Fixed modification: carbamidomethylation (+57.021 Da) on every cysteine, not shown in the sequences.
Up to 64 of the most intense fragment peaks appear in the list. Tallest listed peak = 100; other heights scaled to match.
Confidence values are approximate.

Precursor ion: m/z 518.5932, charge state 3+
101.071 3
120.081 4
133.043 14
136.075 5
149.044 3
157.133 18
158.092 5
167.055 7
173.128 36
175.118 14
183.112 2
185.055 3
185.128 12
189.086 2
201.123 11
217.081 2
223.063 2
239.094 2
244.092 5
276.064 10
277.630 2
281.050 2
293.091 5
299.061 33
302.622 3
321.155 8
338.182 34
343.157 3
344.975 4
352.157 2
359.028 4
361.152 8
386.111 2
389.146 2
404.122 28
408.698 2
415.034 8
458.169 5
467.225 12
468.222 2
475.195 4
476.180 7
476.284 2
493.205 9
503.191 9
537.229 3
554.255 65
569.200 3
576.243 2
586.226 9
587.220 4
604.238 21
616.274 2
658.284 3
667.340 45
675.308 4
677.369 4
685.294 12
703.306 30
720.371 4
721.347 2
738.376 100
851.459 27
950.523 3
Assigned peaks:
- 175.118: y1 +R
- 338.182: y2 +Y
- 467.225: y3 +E
- 554.255: y4 +S
- 277.630: y4++
- 667.340: y5 +L
- 738.376: y6 +A
- 851.459: y7 +I
- 950.523: y8 +V
- 201.123: b2 +SL
- 361.152: b3 +C
- 476.180: b4 +D
- 604.238: b5 +Q
- 703.306: b6 +V
- 158.092: y1-NH3
- 321.155: y2-NH3
- 537.229: y4-NH3
- 720.371: y6-H2O
- 721.347: y6-NH3
- 183.112: b2-H2O
- 458.169: b4-H2O
- 586.226: b5-H2O
- 685.294: b6-H2O
- 173.128: a2
- 576.243: a5
- 675.308: a6
- 157.133: internal-IA-CO
- 185.128: internal-IA
- 189.086: internal-SE-CO
- 217.081: internal-SE
- 244.092: internal-DQ
- 276.064: internal-CD
- 389.146: internal-LCD
- 404.122: internal-CDQ
- 503.191: internal-CDQV
- 101.071: immonium Q
- 133.043: immonium C(cam)
- 136.075: immonium Y
Suggested sequence: SLCDQVIALSEYR [99%]
Modifications: only the fixed ones
Calculated monoisotopic mass: 1552.7555 Da
Mass error: +1.4 ppm
Share of listed intensity explained: 83%
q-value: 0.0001

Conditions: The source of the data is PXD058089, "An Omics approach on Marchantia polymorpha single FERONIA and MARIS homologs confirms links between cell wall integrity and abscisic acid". Source species: Marchantia polymorpha. The sample: run type: fraction series; material: thallus with rhizoids; pooled conditions: Tak-1, Tak-2, Mpfer-1, Mpmri-1; extract: strong cation exchange fractionation; fraction: SCX fraction 7. Enzyme used for proteolysis: trypsin. Spectra from Q Exactive Plus, fragmentation method HCD.